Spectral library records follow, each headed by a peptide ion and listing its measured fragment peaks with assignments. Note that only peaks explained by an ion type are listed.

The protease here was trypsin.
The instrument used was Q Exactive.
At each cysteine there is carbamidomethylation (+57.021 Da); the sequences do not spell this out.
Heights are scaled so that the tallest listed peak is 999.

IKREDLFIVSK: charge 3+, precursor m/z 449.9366
'129.10','999'(y_1-H2O) '120.08','935'(immonium F) '234.14','935'(y_2) '147.11','557'(y_1)
'333.21','421'(y_3) '642.36','341'(b_5) '130.09','315'(y_1-NH3) '902.51','272'(b_7)
'216.13','237'(y_2-H2O) '446.30','224'(y_4) '233.16','175'(internal-LF-CO) '261.16','166'(internal-LF)
'755.44','157'(b_6) '593.36','127'(y_5) '508.30','121'(b_8++) '529.27','113'(internal-KRED)
'187.11','101'(internal-VS) '185.16','84'(internal-IV-CO) '874.51','72'(a_7) '617.86','43'(y_10++)
'159.11','38'(internal-VS-CO) '1015.59','38'(b_8) '213.16','35'(internal-IV) '401.18','33'(internal-RED)
'102.06','29'(immonium E) '625.33','28'(b_5-NH3) '624.35','27'(b_5-H2O) '101.11','26'(immonium K)
'312.68','25'(b_5-H2O++) '169.10','23'(internal-VS-H2O) '451.76','21'(b_7++)
Confidence in the match: near certain

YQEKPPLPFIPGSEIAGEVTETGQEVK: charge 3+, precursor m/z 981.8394
'1213.66','999'(b_10) '1176.58','902'(y_11) '1247.61','860'(y_12) '891.44','791'(y_8)
'371.16','731'(internal-PGSE) '990.51','536'(y_9) '1101.59','431'(b_9 13C) '1100.58','391'(b_9)
'292.13','376'(b_2) '1730.84','369'(y_17) '856.45','356'(b_7) '358.21','343'(internal-LPF)
'665.40','304'(internal-PPLPFI) '246.18','195'(y_2) '560.30','185'(y_5) '661.35','182'(y_6)
'1360.69','180'(y_13) '1119.55','179'(y_10) '308.20','174'(internal-PPL) '555.28','150'(internal-PGSEIA)
'242.11','149'(internal-PGS) '484.24','149'(internal-PGSEI) '224.10','144'(internal-PGS-H2O) '421.17','124'(b_3)
'646.32','110'(b_5) '258.11','86'(internal-AGE) '274.10','86'(internal-GSE) '286.14','77'(internal-GEV)
Confidence in the match: near certain

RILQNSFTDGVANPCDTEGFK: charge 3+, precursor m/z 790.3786
'953.40','999'(y_8) '1132.57','719'(b_10) '1075.55','327'(b_9) '859.48','316'(b_7)
'1138.48','269'(y_10) '1067.45','255'(y_9) '712.41','201'(b_6) '696.32','179'(y_6)
'383.28','179'(b_3) '511.34','177'(b_4) '581.29','166'(y_5) '351.20','157'(y_3)
'1203.65','139'(a_11) '274.10','124'(internal-TDG) '625.38','122'(b_5) '1231.65','121'(b_11)
'186.09','118'(internal-AN) '856.35','117'(y_7) '373.12','116'(internal-PCD) '1416.73','113'(b_13)
'960.53','102'(b_8) '480.25','87'(y_4) '831.48','87'(a_7) '477.21','84'(y_8++)
'603.21','82'(internal-PCDTE) '1050.42','81'(y_9-NH3) '1302.68','80'(b_12) '258.09','79'(internal-PC)
'217.08','73'(internal-TD) '935.39','70'(y_8-H2O) '694.40','69'(b_6-H2O) '1274.68','61'(a_12)
'270.19','60'(b_2) '272.12','60'(internal-DGV) '421.17','34'(internal-FTDG) '230.10','33'(internal-PC-CO)
'566.79','32'(b_10++) '173.06','30'(internal-DG) '1294.58','27'(y_12) '678.31','26'(y_6-H2O)
'294.18','26'(y_2) '1237.55','24'(y_11) '684.42','24'(a_6) '228.13','24'(internal-GVA)
'529.28','23'(b_9-H2O++) '1409.60','23'(y_13) '932.53','22'(a_8) '597.38','19'(a_5)
'474.17','18'(internal-PCDT) '288.12','17'(internal-TEG) '202.08','15'(internal-NS)
Confidence in the match: near certain

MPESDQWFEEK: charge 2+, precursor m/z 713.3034
'104.05','999'(immonium M) '1068.47','522'(y_8) '120.08','521'(immonium F) '129.10','521'(y_1-H2O)
'147.11','321'(y_1) '552.27','298'(y_4) '1197.50','296'(y_9) '276.16','287'(y_2)
'130.09','241'(y_1-NH3) '201.11','222'(a_2) '387.19','209'(y_3-H2O) '405.20','208'(y_3)
'358.14','204'(b_3) '258.15','203'(y_2-H2O) '1294.56','198'(y_10) '738.35','175'(y_5)
'981.43','155'(y_7) '102.06','152'(immonium E) '429.16','137'(internal-PESD) '229.10','129'(b_2)
'849.38','81'(y_6-NH3) '101.07','75'(immonium Q) '314.13','73'(internal-PES) '331.12','44'(internal-SDQ)
'866.41','41'(y_6) '159.09','40'(immonium W)
Confidence in the match: near certain